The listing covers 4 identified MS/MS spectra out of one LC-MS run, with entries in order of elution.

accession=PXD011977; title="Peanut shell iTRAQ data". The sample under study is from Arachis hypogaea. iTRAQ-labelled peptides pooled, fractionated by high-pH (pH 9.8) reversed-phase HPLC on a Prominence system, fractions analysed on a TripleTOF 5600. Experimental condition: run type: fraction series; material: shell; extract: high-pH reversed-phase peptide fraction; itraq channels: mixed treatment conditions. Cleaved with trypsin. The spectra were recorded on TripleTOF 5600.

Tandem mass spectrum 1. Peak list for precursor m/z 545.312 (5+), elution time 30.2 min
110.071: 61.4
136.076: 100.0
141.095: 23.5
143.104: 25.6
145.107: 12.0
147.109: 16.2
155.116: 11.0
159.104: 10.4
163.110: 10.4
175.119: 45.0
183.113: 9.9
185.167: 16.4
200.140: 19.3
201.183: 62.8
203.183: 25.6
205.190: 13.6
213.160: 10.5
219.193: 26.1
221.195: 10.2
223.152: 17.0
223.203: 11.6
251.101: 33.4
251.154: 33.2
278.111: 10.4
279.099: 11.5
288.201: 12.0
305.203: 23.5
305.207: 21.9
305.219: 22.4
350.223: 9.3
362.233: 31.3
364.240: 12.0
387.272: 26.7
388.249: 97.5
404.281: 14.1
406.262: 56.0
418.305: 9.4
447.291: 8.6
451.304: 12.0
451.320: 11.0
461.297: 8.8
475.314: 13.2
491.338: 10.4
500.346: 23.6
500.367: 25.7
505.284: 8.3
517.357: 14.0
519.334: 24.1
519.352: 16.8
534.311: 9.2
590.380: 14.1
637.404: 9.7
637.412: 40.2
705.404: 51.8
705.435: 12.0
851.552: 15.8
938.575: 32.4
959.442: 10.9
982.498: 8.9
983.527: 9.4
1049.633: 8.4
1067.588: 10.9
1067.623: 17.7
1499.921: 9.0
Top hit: [+304.2054]-TLADYNIQK[+304.2054]ESTLHLVLR
P(correct): 99%
Matched intensity: 52%
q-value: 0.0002
Labelled peaks:
110.071	imm. H
136.076	imm. Y
175.119	y1
185.167	int. LV-CO
213.160	int. LV
223.152	int. LH-CO
251.101	int. DY-CO
251.154	int. LH
278.111	int. YN
279.099	int. DY
288.201	y2
305.207	cleaved tag
350.223	int. HLV
387.272	y3
406.262	b1
491.338	a2
500.346	y4
519.352	b2
534.311	y9^2
590.380	b3
637.412	y5
705.404	b4
851.552	y7
938.575	y8
982.498	b6
1049.633	y9-H2O
1067.623	y9
1499.921	y10

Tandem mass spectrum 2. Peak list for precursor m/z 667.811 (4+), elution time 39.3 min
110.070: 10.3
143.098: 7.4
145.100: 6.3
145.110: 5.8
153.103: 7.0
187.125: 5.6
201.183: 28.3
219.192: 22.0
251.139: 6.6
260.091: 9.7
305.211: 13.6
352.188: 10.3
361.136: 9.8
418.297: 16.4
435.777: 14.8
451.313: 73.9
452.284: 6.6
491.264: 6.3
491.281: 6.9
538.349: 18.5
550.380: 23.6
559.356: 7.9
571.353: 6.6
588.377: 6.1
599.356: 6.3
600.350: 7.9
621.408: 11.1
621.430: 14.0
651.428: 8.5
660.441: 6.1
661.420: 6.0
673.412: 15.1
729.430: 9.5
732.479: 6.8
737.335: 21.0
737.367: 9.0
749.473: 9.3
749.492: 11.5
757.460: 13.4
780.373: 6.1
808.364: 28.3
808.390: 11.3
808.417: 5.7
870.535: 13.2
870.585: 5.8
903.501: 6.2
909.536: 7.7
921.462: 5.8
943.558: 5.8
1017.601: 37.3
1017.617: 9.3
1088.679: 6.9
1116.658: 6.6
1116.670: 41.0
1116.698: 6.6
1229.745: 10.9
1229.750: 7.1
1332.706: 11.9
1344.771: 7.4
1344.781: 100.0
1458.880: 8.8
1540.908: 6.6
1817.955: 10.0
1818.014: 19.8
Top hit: [+304.2054]-ADMDALPMQEMVEWEHK[+304.2054]
P(correct): 90%
Matched intensity: 19%
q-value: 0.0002
Labelled peaks:
110.070	imm. H
305.211	cleaved tag
451.313	y1
491.281	b2
571.353	y2-NH3
588.377	y2
737.335	b4
808.390	b5
903.501	y4
921.462	b6
Probable co-eluting peptide: [+304.2054]-RQPALFVIDITSGDVQAVK[+304.2054] (4+, m/z 667.12): y2 550.380, y3 621.430, y4 749.492, b4 757.460, b5 870.535, b6 1017.617, b7 1116.698, b9 1344.781, b14 1818.014

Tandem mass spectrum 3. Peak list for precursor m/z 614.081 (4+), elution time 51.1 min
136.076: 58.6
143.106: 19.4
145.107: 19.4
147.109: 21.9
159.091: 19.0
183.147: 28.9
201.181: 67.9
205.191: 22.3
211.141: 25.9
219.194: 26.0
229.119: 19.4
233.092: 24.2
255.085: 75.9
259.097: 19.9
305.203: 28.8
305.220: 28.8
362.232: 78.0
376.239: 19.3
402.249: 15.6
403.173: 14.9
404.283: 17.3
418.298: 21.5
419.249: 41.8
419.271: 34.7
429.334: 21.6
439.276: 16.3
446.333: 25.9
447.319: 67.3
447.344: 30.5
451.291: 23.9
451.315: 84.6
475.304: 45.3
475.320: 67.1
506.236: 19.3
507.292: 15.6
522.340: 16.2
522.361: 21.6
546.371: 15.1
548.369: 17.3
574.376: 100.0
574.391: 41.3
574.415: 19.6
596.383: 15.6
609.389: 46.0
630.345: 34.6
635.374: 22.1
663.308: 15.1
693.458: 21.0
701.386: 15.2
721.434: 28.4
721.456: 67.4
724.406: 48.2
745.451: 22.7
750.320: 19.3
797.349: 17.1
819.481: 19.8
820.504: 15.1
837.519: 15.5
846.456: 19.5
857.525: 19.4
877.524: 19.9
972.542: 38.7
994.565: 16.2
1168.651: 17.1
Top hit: [+304.2054]-GIVFVGGFSYADVLDSAK[+304.2054]
P(correct): 99%
Matched intensity: 40%
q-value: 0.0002
Labelled peaks:
136.076	imm. Y
305.203	y3^2
362.232	b1
419.249	y5^2
447.319	a2
451.315	y1
475.320	b2
522.361	y2
546.371	a3
574.391	b3
609.389	y3
693.458	a4
721.456	b4
724.406	y4
819.481	y5-H2O
820.504	b5
837.519	y5
877.524	b6
1168.651	b9

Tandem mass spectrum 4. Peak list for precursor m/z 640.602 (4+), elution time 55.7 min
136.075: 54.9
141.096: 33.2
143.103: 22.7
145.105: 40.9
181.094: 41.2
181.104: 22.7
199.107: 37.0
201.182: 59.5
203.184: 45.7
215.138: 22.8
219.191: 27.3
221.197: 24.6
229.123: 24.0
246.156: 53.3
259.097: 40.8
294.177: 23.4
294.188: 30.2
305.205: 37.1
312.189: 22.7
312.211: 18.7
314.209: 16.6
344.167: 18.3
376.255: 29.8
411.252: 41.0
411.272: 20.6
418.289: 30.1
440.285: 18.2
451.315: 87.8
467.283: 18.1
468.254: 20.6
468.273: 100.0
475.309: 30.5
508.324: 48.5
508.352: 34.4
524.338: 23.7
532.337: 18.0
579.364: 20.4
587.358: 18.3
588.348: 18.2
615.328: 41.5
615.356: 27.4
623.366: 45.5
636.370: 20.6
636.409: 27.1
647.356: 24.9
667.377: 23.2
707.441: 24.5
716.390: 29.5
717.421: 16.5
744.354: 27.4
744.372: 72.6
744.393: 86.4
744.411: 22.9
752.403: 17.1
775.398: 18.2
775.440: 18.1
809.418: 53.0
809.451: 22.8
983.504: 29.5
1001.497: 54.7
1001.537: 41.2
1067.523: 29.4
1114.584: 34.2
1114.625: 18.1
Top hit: [+304.2054]-YFELSGLPTLVIIGEDGK[+304.2054]
P(correct): 99%
Matched intensity: 36%
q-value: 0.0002
Protein's organism: Arachis hypogaea
Labelled peaks:
136.075	imm. Y
246.156	y2-NH3^2
312.189	y3^2
314.209	int. TLV
440.285	a1
451.315	y1
468.273	b1
508.352	y2
587.358	a2
615.356	b2
623.366	y3
636.370	p-NH3^4
716.390	a3
744.393	b3
752.403	y4
809.418	y5
983.504	b6-H2O
1001.537	b6
1114.625	b7